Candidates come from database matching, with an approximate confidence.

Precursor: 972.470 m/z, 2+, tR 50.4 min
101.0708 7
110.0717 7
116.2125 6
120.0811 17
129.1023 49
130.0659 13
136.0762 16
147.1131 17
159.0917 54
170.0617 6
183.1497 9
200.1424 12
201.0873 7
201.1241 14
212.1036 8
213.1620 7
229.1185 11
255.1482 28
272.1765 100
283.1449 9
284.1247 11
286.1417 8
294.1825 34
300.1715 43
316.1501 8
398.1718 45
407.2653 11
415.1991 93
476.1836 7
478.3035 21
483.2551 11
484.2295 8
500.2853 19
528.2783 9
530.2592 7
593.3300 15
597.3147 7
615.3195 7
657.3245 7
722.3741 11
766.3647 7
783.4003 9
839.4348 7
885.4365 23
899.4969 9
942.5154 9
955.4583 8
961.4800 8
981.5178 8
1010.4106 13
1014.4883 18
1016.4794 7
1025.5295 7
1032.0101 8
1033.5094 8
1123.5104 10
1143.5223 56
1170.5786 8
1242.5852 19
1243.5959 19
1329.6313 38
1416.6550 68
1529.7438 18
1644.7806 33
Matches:
1) WLDISSVEEYEDAIFK, 0.99
Modified residues: none
Intensity explained: 71%
Protein match: GH3 auxin-responsive promoter (MMP0458, Q6M015)
Neutral mass: 1942.925 Da
Matched peaks: y1 at 147.1131, y2 at 294.1825, y3 at 407.2653, y4 at 478.3035, y5 at 593.3300, y6 at 722.3741, y7 at 885.4365, y8 at 1014.4883, y9 at 1143.5223, y10 at 1242.5852, y11 at 1329.6313, y12 at 1416.6550, y13 at 1529.7438, y14 at 1644.7806, b2 at 300.1715, b3 at 415.1991, b4 at 528.2783, b5 at 615.3195, y1-H2O at 129.1023, b7-H2O at 783.4003, a2 at 272.1765, a4 at 500.2853, internal IS at 201.1241, internal LD at 229.1185, internal DIS at 316.1501, F immonium at 120.0811, Y immonium at 136.0762, W immonium at 159.0917, y10 13C at 1243.5959

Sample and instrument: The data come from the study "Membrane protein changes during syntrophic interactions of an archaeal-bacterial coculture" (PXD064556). The study's record names Nitratidesulfovibrio vulgaris str. Hildenborough and Methanococcus maripaludis S2. Sample details: treatment: monoculture; material: whole cells; medium: CCMA medium, anaerobic, 37 °C; time: stationary phase. Digestion of the proteins employed trypsin. Run on Orbitrap Exploris 480, fragmented with HCD.